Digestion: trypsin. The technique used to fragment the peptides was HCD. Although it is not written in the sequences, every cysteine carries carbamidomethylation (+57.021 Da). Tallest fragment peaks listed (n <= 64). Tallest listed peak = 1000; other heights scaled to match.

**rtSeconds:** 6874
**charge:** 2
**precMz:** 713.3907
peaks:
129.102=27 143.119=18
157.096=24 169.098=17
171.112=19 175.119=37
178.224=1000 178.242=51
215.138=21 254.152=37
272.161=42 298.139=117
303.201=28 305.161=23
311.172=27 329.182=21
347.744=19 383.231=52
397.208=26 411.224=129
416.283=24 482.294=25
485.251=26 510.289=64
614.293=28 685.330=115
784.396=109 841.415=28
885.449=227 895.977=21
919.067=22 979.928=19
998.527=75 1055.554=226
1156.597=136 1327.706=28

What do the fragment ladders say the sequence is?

The precursor is at m/z 713.3907, its charge is 2+, and its neutral mass is 1424.767 Da.

Here is the y series, read from the C-terminus and starting from water plus a proton (19.018):
y1 175.119: +156.101 = R
y3 485.251: +310.132 = a gap, perhaps F + Y
y4 614.293: +129.042 = E
y5 685.330: +71.037 = A
y6 784.396: +99.066 = V
y7 885.449: +101.053 = T
y8 998.527: +113.078 = L/I
y9 1055.554: +57.027 = G
y10 1156.597: +101.043 = T
The whole peptide (MH+) lies 269.18 above the last y ion, matching a gap, perhaps L/I + R

Combined: <269.18>TGLTVAE<310.132>R. These steps give only the mass of each gap. L = Leu or Ile.

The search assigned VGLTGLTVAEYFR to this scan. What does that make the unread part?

269.18 = VGL (calculated 269.174)
310.132 = YF (calculated 310.132)
Its calculated mass is 1424.766 Da, and the precursor gives 1424.767.

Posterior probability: 99%
Ions assigned: y1 = 175.119, y3 = 485.251, y4 = 614.293, y5 = 685.330, y6 = 784.396, y7 = 885.449, y8 = 998.527, y9 = 1055.554, y10 = 1156.597, b2 = 157.096, y2-17 = 305.161, a2 = 129.102, internal GLT-18 = 254.152, internal GLT = 272.161, internal GLTG = 329.182